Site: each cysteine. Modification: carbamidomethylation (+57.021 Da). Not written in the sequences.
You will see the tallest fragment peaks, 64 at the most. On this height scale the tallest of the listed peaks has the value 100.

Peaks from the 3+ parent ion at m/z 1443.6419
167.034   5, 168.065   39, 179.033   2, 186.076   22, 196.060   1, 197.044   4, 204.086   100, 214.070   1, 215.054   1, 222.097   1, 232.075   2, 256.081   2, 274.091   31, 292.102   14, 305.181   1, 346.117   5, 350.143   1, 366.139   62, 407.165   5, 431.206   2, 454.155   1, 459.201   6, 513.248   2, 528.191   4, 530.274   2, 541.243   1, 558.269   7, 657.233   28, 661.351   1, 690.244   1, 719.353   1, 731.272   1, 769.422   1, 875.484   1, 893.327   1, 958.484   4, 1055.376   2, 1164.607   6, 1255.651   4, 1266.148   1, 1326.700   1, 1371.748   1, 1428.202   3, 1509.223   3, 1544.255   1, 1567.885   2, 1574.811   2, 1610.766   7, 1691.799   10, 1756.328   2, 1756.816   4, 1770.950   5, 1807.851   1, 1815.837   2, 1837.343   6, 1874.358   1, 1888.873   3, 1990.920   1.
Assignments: none made
Peptide: unassigned

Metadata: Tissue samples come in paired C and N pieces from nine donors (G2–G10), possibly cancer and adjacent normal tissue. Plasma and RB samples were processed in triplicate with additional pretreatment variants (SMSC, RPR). The proteins were cleaved with trypsin. Fragmentation was carried out by HCD.